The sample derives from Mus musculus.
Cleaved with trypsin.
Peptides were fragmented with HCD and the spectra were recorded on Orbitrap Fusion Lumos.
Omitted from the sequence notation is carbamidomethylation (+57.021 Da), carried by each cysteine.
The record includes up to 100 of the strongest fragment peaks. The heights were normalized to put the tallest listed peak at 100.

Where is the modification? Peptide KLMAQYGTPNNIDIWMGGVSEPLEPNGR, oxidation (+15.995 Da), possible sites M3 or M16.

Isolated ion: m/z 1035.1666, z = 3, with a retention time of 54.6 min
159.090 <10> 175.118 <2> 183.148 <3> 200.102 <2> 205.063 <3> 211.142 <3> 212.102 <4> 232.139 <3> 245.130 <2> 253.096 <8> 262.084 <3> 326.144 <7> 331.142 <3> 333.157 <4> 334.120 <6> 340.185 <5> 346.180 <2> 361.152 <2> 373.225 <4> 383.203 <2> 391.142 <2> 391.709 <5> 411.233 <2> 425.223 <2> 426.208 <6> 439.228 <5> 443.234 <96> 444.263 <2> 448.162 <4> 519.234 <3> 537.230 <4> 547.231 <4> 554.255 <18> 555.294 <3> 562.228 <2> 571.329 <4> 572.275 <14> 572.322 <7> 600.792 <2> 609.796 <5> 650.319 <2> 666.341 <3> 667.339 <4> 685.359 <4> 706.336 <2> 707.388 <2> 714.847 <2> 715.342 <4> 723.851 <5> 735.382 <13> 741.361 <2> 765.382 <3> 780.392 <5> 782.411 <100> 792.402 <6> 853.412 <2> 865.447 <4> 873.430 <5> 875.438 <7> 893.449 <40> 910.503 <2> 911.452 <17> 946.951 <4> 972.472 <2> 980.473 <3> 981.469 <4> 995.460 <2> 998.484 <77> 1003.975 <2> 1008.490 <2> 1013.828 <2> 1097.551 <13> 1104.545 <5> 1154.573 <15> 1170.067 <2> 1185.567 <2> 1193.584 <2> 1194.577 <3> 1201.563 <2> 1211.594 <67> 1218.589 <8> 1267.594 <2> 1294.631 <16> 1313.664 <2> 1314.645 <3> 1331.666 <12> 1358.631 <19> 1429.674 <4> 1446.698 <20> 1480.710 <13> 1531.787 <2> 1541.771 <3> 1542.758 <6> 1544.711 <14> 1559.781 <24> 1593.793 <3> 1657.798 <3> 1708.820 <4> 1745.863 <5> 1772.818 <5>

Site assignment: M16 (KLMAQYGTPNNIDIWM[Oxidation]GGVSEPLEPNGR). The observation of y13 at 1358.631, b13 at 1446.698 and b14 at 1559.781 is consistent with M16 and inconsistent with M3.

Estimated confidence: high
Ions assigned:
* 159.090 = imm(W)
* 175.118 = y1
* 183.148 = internal PL-CO
* 200.102 = internal AQ
* 205.063 = internal M[Oxidation]G
* 211.142 = internal PL
* 212.102 = internal PN
* 232.139 = y2
* 245.130 = internal LM
* 262.084 = internal M[Oxidation]GG
* 326.144 = internal PNN
* 331.142 = internal MAQ
* 334.120 = internal WM[Oxidation]
* 340.185 = internal EPL
* 346.180 = y3
* 361.152 = internal M[Oxidation]GGV
* 373.225 = b3
* 391.142 = internal WM[Oxidation]G
* 391.709 = y7++
* 425.223 = y4-H2O
* 426.208 = y4-NH3
* 439.228 = internal PNNI
* 443.234 = y4
* 444.263 = b4
* 448.162 = internal WM[Oxidation]GG
* 554.255 = internal PNNID
* 555.294 = b5-NH3
* 562.228 = internal DIWM[Oxidation]
* 572.275 = y5
* 572.322 = b5
* 600.792 = b11-H2O++
* 609.796 = b11++
* 666.341 = b12++
* 667.339 = internal PNNIDI
* 685.359 = y6
* 707.388 = a6
* 714.847 = b13-H2O++
* 715.342 = b13-NH3++
* 723.851 = b13++
* 735.382 = b6
* 765.382 = y7-NH3
* 780.392 = b14++
* 782.411 = y7
* 792.402 = b7
* 873.430 = b15++
* 875.438 = b8-H2O
* 893.449 = b8
* 911.452 = y8
* 946.951 = b16++
* 980.473 = y9-H2O
* 981.469 = y9-H2O M+1
* 995.460 = b18-NH3++
* 998.484 = y9
* 1003.975 = b18++
* 1013.828 = p-CH4SO+++
* 1097.551 = y10
* 1104.545 = b10
* 1154.573 = y11
* 1193.584 = y12-H2O
* 1194.577 = y12-NH3
* 1201.563 = b11-NH3
* 1211.594 = y12
* 1218.589 = b11
* 1294.631 = y13-CH4SO
* 1313.664 = b12-H2O
* 1314.645 = b12-NH3
* 1331.666 = b12
* 1358.631 = y13
* 1429.674 = b13-NH3
* 1446.698 = b13
* 1480.710 = y14-CH4SO
* 1531.787 = a14
* 1541.771 = b14-H2O
* 1542.758 = b14-NH3
* 1544.711 = y14
* 1559.781 = b14
* 1593.793 = y15-CH4SO
* 1657.798 = y15
* 1708.820 = y16-CH4SO
* 1745.863 = b15
* 1772.818 = y16